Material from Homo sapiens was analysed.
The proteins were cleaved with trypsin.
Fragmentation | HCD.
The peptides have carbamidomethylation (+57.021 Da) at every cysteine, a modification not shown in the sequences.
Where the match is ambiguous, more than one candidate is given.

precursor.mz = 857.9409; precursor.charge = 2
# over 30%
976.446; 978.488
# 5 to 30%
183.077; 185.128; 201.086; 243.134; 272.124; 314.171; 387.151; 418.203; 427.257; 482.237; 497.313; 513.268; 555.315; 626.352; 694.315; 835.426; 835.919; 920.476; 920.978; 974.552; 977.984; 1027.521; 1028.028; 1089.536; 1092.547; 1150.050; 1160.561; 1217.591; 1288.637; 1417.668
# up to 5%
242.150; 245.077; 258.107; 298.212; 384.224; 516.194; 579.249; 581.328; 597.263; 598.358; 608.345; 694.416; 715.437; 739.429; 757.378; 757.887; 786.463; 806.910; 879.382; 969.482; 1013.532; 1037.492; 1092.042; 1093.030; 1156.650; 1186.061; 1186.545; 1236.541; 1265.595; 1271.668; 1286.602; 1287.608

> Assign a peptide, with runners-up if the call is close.
ALLEAGALPNAPN[Deamidated]SYGR (prob. 99%)

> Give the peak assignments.
183.077 [int(EA-H2O)], 185.128 [b2], 201.086 [int(EA)], 242.150 [int(GAL)], 243.134 [int(LE)], 258.107 [int(EAG)], 298.212 [b3], 314.171 [int(LEA)], 427.257 [b4], 482.237 [y4], 555.315 [b6], 579.249 [y5-H2O], 597.263 [y5], 598.358 [a7], 608.345 [b7-H2O], 626.352 [b7], 694.315 [y6], 739.429 [b8], 976.446 [y9], 1089.536 [y10], 1160.561 [y11], 1217.591 [y12], 1288.637 [y13], 1417.668 [y14]

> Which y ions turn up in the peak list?
y4, y5, y6, y9, y10, y11, y12, y13 and y14.